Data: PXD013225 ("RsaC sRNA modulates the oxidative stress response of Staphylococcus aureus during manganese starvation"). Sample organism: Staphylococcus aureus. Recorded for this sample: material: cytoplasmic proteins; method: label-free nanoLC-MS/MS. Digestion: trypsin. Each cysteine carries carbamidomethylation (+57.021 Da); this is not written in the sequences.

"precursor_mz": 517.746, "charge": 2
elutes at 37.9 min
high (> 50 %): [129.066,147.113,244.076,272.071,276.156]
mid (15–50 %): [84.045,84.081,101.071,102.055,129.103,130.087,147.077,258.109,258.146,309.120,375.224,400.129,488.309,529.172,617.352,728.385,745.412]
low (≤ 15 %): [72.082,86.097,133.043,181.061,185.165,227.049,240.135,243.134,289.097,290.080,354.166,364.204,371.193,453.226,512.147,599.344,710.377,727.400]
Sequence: ECQELVEK
Confidence: almost certain, 99%
Chemical formula: C42H71N11O17S | Intensity explained: 74% | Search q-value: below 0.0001 | Protein: Fructose-bisphosphate aldolase (fba, P67477) | Location: 160-167 | Order not shown by the fragments: none
Peak identities: 272.071 (b2-H2O), 276.156 (y2), 147.113 (y1), 258.146 (y2-H2O), 375.224 (y3), 728.385 (y6-NH3), 129.103 (y1-H2O), 488.309 (y4), 617.352 (y5), 529.172 (b4-H2O), 84.045 (immonium E-H2O), 745.412 (y6), 101.071 (immonium Q), 400.129 (b3-H2O), 258.109 (int(QE)), 102.055 (a1), 130.087 (y1-NH3), 84.081 (immonium K-NH3), 371.193 (int(QEL)), 72.082 (immonium V), 290.080 (b2), 453.226 (y7^2), 599.344 (y5-H2O), 289.097 (int(CQ)), 86.097 (immonium L/I), 364.204 (y6-H2O^2), 133.043 (immonium C(cam)), 727.400 (y6-H2O), 243.134 (int(EL))